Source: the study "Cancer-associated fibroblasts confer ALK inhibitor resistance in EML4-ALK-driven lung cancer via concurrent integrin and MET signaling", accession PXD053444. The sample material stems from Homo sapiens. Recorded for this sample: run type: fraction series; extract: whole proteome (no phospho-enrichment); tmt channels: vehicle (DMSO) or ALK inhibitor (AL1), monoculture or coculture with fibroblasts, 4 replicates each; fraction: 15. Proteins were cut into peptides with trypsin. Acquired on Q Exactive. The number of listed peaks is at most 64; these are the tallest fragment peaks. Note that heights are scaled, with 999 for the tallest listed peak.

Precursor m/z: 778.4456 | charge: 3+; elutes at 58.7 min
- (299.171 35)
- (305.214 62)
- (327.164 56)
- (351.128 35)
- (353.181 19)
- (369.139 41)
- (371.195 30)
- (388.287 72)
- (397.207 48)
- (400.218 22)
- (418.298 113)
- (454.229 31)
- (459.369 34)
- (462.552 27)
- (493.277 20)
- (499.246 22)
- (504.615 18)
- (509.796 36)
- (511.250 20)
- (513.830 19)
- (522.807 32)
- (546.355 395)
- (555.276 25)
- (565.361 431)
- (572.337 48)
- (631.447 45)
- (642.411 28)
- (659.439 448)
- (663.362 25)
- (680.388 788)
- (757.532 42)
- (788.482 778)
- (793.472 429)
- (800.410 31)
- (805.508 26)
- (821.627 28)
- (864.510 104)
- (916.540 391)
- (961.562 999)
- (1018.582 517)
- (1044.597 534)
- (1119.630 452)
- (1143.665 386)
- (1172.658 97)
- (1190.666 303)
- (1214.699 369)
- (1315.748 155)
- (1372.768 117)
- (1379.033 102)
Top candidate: (tmtpro)-LQLEQQVATGPALDNK(tmtpro), near certain, 99%
Mods: a TMTpro tag on the N-terminus and a TMTpro tag on K16
Matched intensity: 92%
Protein: Plexin-B2 (PLXNB2, O15031)
Protein positions: 61-76
Organism: Homo sapiens
Assignments:
y2: 565.361
y3: 680.388
y4: 793.472
y5: 864.510
y6: 961.562
y7: 1018.582
y7^2: 509.796
y8: 1119.630
y9: 1190.666
b1: 418.298
b2: 546.355
b3: 659.439
b4: 788.482
b5: 916.540
b6: 1044.597
b7: 1143.665
b8: 1214.699
b9: 1315.748
b10: 1372.768
y3-NH3: 663.362
y9-H2O: 1172.658
b3-NH3: 642.411
a3: 631.447
internal QVA: 299.171
internal ATGP: 327.164
internal PALD: 397.207
internal QVAT: 400.218
internal QLEQ: 499.246
internal PALDN: 511.250
tag ion: 305.214